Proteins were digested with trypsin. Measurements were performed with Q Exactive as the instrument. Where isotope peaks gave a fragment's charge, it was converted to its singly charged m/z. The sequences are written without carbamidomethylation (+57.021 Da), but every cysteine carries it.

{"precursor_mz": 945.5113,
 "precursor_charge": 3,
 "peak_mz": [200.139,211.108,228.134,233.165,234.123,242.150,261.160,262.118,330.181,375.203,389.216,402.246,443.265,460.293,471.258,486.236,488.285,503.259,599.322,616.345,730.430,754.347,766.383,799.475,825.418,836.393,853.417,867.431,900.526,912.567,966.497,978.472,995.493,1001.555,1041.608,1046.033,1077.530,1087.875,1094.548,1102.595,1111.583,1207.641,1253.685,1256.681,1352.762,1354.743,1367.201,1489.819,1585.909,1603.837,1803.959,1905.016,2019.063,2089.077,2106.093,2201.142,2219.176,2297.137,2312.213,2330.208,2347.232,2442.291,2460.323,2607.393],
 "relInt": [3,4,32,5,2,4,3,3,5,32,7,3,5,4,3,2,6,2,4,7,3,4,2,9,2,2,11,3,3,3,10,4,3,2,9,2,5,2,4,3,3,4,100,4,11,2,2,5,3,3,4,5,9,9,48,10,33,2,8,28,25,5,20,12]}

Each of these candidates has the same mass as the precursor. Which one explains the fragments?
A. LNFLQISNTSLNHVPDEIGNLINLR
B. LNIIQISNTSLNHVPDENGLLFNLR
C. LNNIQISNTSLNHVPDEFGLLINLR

Select A (LNFLQISNTSLNHVPDEIGNLINLR).

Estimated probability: 0.99
Peak identities: {"200.139": "a2", "211.108": "b2-NH3", "228.134": "b2", "233.165": "int. FL-CO", "234.123": "int. NF-CO", "242.150": "int. LQ", "261.160": "int. FL", "262.118": "int. NF", "375.203": "b3", "389.216": "int. FLQ", "402.246": "y3", "460.293": "a4", "471.258": "b4-NH3", "488.285": "b4", "503.259": "int. NFLQ", "599.322": "b5-NH3", "616.345": "b5", "799.475": "y7", "912.567": "y8", "1041.608": "y9", "1253.685": "y11", "1352.762": "y12", "1489.819": "y13", "1803.959": "y16", "1905.016": "y17", "2019.063": "y18", "2089.077": "y19-NH3", "2106.093": "y19", "2219.176": "y20", "2330.208": "y21-NH3", "2347.232": "y21", "2442.291": "y22-H2O", "2460.323": "y22", "2607.393": "y23"}